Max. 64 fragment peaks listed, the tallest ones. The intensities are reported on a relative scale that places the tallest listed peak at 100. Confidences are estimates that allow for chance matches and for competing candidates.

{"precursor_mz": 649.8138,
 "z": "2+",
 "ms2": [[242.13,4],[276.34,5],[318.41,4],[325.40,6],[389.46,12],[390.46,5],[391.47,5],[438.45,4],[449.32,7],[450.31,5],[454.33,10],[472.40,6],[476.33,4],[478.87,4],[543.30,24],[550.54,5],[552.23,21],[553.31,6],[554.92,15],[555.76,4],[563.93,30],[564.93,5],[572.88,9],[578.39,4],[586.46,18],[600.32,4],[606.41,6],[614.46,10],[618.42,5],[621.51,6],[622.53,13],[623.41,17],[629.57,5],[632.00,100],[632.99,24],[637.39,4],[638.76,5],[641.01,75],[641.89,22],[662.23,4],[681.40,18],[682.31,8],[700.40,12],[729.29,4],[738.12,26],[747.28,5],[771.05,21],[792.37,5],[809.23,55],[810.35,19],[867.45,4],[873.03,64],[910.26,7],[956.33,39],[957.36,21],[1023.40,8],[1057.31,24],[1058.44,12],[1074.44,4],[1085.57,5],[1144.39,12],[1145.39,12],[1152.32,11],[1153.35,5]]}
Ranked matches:
  GPSTFQEYLEK, probability 99%
Mods: none
Molecular formula: C59H87N13O20
Monoisotopic mass: 1297.6190 Da
Intensity explained: 43%
Bonds covered: 9 of 10
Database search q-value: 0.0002
Source protein: Alpha-mannosidase (BEMITA_LOCUS11666, A0A7S5LK38)
Residues: 858-868
Taxon: Bemisia tabaci
Assigned peaks: 242.13 b3, 552.23 y4, 553.31 y4 13C, 563.93 y9-H2O 2+, 572.88 y9 2+, 641.01 precursor-H2O 2+, 681.40 y5, 682.31 y5 13C, 729.29 b7-H2O, 747.28 b7, 792.37 y6-NH3, 809.23 y6, 810.35 y6 13C, 910.26 b8, 956.33 y7, 957.36 y7 13C, 1023.40 b9, 1057.31 y8, 1058.44 y8 13C, 1144.39 y9, 1152.32 b10, 1153.35 b10 13C

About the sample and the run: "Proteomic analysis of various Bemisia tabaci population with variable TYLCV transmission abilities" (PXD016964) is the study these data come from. This one is from Bemisia tabaci. The sample: material: whole adult insects; medium: cotton seedlings. The digest was prepared with trypsin. Acquisition was done on LTQ Orbitrap Velos. The fragment scans are low resolution (about ±0.5 m/z).